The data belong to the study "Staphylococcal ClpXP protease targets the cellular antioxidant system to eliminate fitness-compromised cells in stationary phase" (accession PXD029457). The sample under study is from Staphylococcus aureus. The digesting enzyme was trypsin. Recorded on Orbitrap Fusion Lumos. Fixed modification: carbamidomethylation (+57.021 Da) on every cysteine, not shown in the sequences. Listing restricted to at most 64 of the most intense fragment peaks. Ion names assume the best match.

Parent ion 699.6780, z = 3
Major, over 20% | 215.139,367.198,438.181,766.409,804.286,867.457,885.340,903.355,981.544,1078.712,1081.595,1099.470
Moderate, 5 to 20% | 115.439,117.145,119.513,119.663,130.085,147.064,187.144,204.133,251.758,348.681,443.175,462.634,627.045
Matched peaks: 867.457 is y(8), 1099.470 is b(10)-H2O, 885.340 is b(8)-H2O, 903.355 is b(8), 1081.595 is y(10), 766.409 is y(7), 367.198 is y(3), 215.139 is int(LT), 804.286 is b(7), 443.175 is b(8)-H2O(2+), 204.133 is y(2), 187.144 is int(LT-CO), 130.085 is y(1)-NH3
Top hit: DSEHTM[Oxidation]SVLTITSNVVYGK (probable, 90%)
Formula: C89H145N23O33S
Calculated monoisotopic mass: 2096.0096 Da
Intensity explained: 70%
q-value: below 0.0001
Protein: Formate acetyltransferase (pflB, Q99WZ7)
Position in protein: 591-609
Measured neutral mass: 2096.012 Da
Order taken from the database: D1-S7, T10-I11, S13-V16, G18-K19